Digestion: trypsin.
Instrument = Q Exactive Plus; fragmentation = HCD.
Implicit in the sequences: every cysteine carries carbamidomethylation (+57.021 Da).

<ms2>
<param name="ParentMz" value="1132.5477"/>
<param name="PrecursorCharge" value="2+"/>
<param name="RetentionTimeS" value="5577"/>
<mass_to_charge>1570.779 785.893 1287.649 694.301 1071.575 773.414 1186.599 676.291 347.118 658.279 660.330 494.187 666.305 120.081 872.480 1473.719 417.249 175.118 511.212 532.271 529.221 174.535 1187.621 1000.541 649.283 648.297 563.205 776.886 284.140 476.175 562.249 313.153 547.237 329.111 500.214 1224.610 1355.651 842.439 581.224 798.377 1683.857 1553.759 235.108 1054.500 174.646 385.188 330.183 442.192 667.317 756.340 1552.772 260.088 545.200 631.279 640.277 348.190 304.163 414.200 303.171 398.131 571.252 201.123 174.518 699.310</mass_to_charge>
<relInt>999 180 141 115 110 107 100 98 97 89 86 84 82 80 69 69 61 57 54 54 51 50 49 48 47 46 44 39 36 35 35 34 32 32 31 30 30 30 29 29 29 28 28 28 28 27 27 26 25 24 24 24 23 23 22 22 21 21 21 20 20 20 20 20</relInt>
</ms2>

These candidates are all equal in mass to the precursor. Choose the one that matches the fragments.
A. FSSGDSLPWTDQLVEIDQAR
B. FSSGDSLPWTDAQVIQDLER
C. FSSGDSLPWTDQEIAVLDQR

It's B: FSSGDSLPWTDAQVIQDLER.

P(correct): 99%
Peak assignments:
mz,ion
1570.779,y13
785.893,y13^2
1287.649,y11
694.301,b7
1071.575,y9
773.414,y6
1186.599,y10
676.291,b7-H2O
347.118,internal SSGD
660.330,y5
494.187,b5
666.305,a7
120.081,Imm-F
872.480,y7
1473.719,y12
417.249,y3
175.118,y1
532.271,y4
1000.541,y8
563.205,b6-H2O
776.886,y13-H2O^2
284.140,internal PW
476.175,b5-H2O
500.214,internal PWTD
842.439,y14^2
581.224,b6
1683.857,y14
1553.759,y13-NH3
235.108,b2
385.188,internal PWT
1552.772,y13-H2O
260.088,internal SGD
304.163,y2
414.200,internal DAQV
571.252,internal PWTDA
201.123,internal SL
699.310,internal PWTDAQ